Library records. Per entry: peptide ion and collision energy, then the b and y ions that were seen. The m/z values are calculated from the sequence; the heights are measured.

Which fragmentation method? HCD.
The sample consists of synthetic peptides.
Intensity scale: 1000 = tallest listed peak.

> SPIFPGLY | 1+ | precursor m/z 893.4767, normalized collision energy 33
	182.08  30 = y1
	185.09  10 = b2
	295.17  110 = y2
	298.18  30 = b3
	352.19  30 = y3
	445.24  20 = b4
	449.24  1000 = y4
	596.31  60 = y5
	599.32  30 = b6
	712.40  30 = b7

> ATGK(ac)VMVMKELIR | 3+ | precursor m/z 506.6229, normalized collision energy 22
	173.09  130 = b2
	395.24  10 = y6 2+
	400.22  10 = b4
	444.77  20 = y7 2+
	510.29  40 = y8 2+
	530.33  20 = y4
	559.82  110 = y9 2+
	644.88  60 = y10 2+
	673.39  1000 = y11 2+
	723.91  130 = y12 2+
	729.40  30 = b7

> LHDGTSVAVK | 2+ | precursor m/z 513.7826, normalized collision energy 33
	147.11  380 = y1
	246.18  170 = y2
	251.15  670 = b2
	317.22  170 = y3
	355.68  10 = b7 2+
	366.18  120 = b3
	416.29  40 = y4
	423.20  10 = b4
	457.24  1000 = y9 2+
	503.32  40 = y5
	524.25  30 = b5
	604.37  20 = y6
	611.28  70 = b6
	661.39  220 = y7
	710.35  110 = b7
	776.41  690 = y8
	781.38  190 = b8
	880.45  20 = b9
	913.47  30 = y9

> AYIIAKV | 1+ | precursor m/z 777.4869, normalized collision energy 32
	235.11  870 = b2
	246.18  270 = y2
	317.22  270 = y3
	348.19  1000 = b3
	430.30  150 = y4
	461.28  250 = b4
	532.31  100 = b5
	543.39  50 = y5

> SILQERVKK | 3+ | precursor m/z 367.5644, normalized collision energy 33
	147.11  830 = y1
	201.12  300 = b2
	265.69  20 = y4 2+
	275.21  170 = y2
	330.21  20 = y5 2+
	374.28  30 = y3
	394.24  350 = y6 2+
	450.78  990 = y7 2+
	507.33  40 = y8 2+
	530.38  190 = y4
	659.42  1000 = y5
	787.48  860 = y6
	900.56  80 = y7

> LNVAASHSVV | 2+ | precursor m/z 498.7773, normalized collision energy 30
	118.09  90 = y1
	217.15  10 = y2
	228.13  1000 = b2
	327.20  190 = b3
	347.19  10 = b7 2+
	385.21  20 = y8 2+
	390.70  50 = b8 2+
	398.24  30 = b4
	441.25  80 = y4
	528.28  100 = y5
	599.31  200 = y6
	670.35  410 = y7
	769.42  270 = y8
	780.40  50 = b8
	879.47  30 = b9
	883.46  100 = y9

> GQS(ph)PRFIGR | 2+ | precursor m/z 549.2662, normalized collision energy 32
	175.12  80 = y1
	186.09  30 = b2
	232.14  50 = y2
	345.22  30 = y3
	373.23  1000 = y6 2+
	456.73  40 = y7 2+
	606.24  20 = b5
	745.45  40 = y6
	866.39  10 = b7

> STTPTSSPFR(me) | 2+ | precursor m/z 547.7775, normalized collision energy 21
	189.09  60 = b2
	290.13  60 = b3
	403.21  1000 = y7 2+
	433.26  80 = y3
	453.74  650 = y8 2+
	488.24  10 = b5
	520.29  80 = y4
	575.27  20 = b6
	607.32  60 = y5
	662.30  20 = b7
	708.37  40 = y6
	805.42  680 = y7
	906.47  80 = y8

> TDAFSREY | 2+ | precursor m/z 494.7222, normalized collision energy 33
	182.08  110 = y1
	217.08  750 = b2
	288.12  170 = b3
	351.17  20 = y5 2+
	467.22  60 = y3
	554.26  610 = y4
	678.32  20 = b6
	701.33  650 = y5
	772.36  1000 = y6
	807.36  20 = b7
	887.39  270 = y7